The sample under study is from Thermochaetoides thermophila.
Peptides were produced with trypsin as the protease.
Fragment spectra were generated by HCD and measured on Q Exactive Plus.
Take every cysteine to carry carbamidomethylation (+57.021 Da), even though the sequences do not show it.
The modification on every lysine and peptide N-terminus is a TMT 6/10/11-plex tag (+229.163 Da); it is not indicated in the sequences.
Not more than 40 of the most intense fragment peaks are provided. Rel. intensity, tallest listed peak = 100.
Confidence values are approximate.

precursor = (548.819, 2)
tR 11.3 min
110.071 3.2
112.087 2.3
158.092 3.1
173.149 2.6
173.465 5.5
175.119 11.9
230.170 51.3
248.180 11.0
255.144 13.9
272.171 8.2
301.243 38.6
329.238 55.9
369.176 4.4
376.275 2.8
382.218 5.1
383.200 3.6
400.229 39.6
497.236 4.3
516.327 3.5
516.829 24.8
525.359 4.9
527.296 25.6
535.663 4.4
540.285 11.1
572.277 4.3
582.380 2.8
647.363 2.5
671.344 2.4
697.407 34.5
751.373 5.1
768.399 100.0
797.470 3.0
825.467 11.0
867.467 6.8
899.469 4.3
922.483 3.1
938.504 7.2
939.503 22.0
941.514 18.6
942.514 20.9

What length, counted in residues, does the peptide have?
Its length is 8 residues.

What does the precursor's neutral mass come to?
1095.623 Da [(m/z − 1.00728) × 2].

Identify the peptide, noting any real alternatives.
VPVGDQPR, 99%

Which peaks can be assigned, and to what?
112.087	immonium R-NH3
158.092	y1-NH3
175.119	y1
230.170	intact tag
255.144	y2-NH3
272.171	y2
301.243	a1
329.238	b1
369.176	int. PVGD
382.218	y3-H2O
383.200	y3-NH3
400.229	y3
497.236	int. PVGDQ
525.359	b3
572.277	y5
582.380	b4
671.344	y6
697.407	b5
751.373	y7-NH3
768.399	y7
797.470	a6
825.467	b6

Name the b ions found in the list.
b1, b3, b4, b5 and b6.

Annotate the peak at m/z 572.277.
m/z 572.277: y5, the last 5 residues (GDQPR), charge 1+.